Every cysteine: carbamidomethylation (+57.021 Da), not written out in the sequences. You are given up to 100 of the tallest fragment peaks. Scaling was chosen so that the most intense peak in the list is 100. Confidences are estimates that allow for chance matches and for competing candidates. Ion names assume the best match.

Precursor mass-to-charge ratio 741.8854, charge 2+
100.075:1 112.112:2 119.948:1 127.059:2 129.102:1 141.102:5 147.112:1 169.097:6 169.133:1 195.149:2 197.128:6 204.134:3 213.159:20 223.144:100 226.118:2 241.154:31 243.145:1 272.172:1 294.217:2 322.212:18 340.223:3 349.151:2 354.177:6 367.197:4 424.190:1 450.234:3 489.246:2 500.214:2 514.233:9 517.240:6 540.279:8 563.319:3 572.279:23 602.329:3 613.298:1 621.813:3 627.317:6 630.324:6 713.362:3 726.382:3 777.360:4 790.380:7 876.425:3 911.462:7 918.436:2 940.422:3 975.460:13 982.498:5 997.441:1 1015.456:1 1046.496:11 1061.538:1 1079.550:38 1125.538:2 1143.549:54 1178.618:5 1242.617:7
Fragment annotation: y1 +K at 147.112 | y2 +G at 204.134 | y3 +Y at 367.197 | y4 +M(ox) at 514.233 | y5 +I at 627.317 | y6 +Y at 790.380 | y7 +Q at 918.436 | y8 +G at 975.460 | y9 +A at 1046.496 | y10 +P at 1143.549 | y10++ at 572.279 | y11 +V at 1242.617 | y11++ at 621.813 | b2 +(+26)-IT at 241.154 | b3 +V at 340.223 | y1-H2O at 129.102 | y4-CH4SO at 450.234 | y5-CH4SO at 563.319 | y6-CH4SO at 726.382 | y8-CH4SO at 911.462 | y9-CH4SO at 982.498 | y10-CH4SO at 1079.550 | y10-CH4SO++ at 540.279 | y11-CH4SO at 1178.618 | y11-NH3++ at 613.298 | b2-H2O at 223.144 | b3-H2O at 322.212 | a1 at 112.112 | a2 at 213.159 | internal-PA-CO at 141.102 | internal-PA at 169.097 | internal-VP-CO at 169.133 | internal-VP at 197.128 | internal-PAG at 226.118 | internal-GQY at 349.151 | internal-PAGQ at 354.177 | internal-YIM(ox) at 424.190 | internal-PAGQY at 517.240 | internal-PAGQYI at 630.324
Possible identities:
- (+26)-ITVPAGQYIM(ox)YGK (fair)

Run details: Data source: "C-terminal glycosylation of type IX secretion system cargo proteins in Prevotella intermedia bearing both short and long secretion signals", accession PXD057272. Sample organism: Prevotella intermedia ATCC 25611 = DSM 20706. Cleavage enzyme: trypsin. Precursors were fragmented using HCD; instrument: Orbitrap Fusion Lumos.